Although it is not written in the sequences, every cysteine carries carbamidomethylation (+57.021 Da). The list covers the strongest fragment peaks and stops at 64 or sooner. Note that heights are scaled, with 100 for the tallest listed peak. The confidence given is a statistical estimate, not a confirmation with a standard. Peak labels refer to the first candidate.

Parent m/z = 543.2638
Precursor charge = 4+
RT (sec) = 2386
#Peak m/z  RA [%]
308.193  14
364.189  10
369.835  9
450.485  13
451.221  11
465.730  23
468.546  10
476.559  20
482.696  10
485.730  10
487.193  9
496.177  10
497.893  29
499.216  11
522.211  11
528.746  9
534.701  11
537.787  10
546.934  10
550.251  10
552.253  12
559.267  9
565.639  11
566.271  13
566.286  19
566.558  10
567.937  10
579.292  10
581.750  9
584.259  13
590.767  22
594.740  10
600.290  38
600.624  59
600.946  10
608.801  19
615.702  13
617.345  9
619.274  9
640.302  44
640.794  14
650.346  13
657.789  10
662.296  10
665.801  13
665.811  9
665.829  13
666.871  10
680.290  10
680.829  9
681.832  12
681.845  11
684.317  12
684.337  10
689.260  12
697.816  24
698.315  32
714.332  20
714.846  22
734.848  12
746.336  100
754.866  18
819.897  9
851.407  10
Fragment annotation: 590.767 -> y9++, 640.302 -> y10++, 697.816 -> y11++, 746.336 -> y12++, 497.893 -> y12+++, 851.407 -> y14++, 567.937 -> y14+++, 600.290 -> y15+++, 566.286 -> b5, 581.750 -> y9-H2O++, 665.811 -> y11-CH4SO++, 451.221 -> b4-H2O, 487.193 -> GEYH internal, 600.624 -> y15+++ isotope, 698.315 -> y11++ isotope
Likeliest peptide: ELEPPIPDVGEYHM[Oxidation]DTRR - 90%
Mods: oxidation on M14; Chemical formula: C93H144N26O32S; Share of listed intensity explained: 42%; Backbone bonds with an ion: 7 of 17; Organism: Candidatus Lokiarchaeum; Order not shown by the fragments: E1-E3, G10-R18

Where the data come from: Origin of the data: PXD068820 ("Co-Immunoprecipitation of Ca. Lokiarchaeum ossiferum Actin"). Organism of origin: Candidatus Lokiarchaeum ossiferum. Digested with trypsin. Tandem mass spectra were obtained on timsTOF HT.